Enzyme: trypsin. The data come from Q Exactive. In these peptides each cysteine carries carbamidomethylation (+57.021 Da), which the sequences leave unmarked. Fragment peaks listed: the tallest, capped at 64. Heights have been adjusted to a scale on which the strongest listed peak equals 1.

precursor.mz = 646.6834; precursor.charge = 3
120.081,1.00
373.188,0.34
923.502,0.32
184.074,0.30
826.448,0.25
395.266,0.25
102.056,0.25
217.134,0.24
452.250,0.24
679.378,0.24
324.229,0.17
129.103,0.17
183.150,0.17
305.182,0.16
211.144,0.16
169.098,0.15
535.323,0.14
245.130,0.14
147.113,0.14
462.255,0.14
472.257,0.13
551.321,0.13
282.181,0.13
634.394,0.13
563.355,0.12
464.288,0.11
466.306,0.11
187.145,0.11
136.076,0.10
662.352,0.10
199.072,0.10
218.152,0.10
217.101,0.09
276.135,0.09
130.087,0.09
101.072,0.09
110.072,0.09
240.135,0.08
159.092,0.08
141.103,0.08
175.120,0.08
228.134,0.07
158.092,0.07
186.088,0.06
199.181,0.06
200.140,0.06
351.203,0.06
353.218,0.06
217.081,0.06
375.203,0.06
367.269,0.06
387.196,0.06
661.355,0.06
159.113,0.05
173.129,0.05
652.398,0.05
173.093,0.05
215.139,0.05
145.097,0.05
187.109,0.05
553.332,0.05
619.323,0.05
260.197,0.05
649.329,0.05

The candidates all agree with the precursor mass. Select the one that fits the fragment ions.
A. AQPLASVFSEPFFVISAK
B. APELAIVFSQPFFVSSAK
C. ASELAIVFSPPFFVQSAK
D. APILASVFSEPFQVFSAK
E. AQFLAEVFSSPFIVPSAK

D, i.e. APILASVFSEPFQVFSAK. How many b and y ions match? 3 for A, 4 for B, 7 for C, 15 for D and 3 for E.

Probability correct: 99%
Interpreted peaks:
  120.081 imm F
  373.188 int. PFQ
  923.502 y8
  826.448 y7
  395.266 b4
  102.056 imm E
  217.134 int. PF-CO
  452.250 y4
  679.378 y6
  324.229 int. PIL
  129.103 y1-H2O
  183.150 int. PI-CO
  305.182 y3
  211.144 int. PI
  169.098 b2
  535.323 b6-H2O
  245.130 int. PF
  147.113 y1
  462.255 y8++
  472.257 int. PFQV
  551.321 y5
  282.181 b3
  634.394 b7-H2O
  466.306 b5
  662.352 y6-NH3
  199.072 int. SE-H2O
  218.152 y2
  276.135 int. FQ
  130.087 y1-NH3
  101.072 imm Q
  141.103 a2
  228.134 int. QV
  200.140 y2-H2O
  217.081 int. SE
  375.203 int. FQV
  367.269 a4
  159.113 int. SV-CO
  652.398 b7
  187.109 int. SV
  553.332 b6
  619.323 int. PFQVF